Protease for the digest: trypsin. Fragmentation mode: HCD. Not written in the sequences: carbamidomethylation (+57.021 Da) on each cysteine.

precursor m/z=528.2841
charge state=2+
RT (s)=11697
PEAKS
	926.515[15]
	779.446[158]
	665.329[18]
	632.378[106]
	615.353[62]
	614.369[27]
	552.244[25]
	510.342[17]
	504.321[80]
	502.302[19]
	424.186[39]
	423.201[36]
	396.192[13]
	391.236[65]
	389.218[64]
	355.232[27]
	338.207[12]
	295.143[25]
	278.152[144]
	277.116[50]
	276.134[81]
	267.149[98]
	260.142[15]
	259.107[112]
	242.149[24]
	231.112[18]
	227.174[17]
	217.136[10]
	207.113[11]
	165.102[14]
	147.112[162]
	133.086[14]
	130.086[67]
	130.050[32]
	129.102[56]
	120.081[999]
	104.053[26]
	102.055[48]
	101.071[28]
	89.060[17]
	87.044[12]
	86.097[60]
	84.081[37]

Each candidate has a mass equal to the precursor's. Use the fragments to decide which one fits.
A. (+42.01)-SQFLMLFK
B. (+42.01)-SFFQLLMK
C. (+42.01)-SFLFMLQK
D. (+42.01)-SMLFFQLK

B ((+42.01)-SFFQLLMK). Count of matched b and y ions: 3 for A, 12 for B, 5 for C and 3 for D.

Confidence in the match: 0.99
Ions assigned: K-NH3 immonium = 84.08; L/I immonium = 86.10; Q immonium = 101.07; a(1) = 102.06; M immonium = 104.05; F immonium = 120.08; y(1)-H2O = 129.10; b(1) = 130.05; y(1)-NH3 = 130.09; y(1) = 147.11; internal LL = 227.17; internal QL = 242.15; b(2)-H2O = 259.11; y(2)-H2O = 260.14; internal FF-CO = 267.15; internal FQ = 276.13; b(2) = 277.12; y(2) = 278.15; internal FF = 295.14; internal QLL = 355.23; internal FQL = 389.22; y(3) = 391.24; a(3) = 396.19; internal FFQ = 423.20; b(3) = 424.19; internal FQLL = 502.30; y(4) = 504.32; b(4) = 552.24; y(5)-NH3 = 615.35; y(5) = 632.38; b(5) = 665.33; y(6) = 779.45; y(7) = 926.52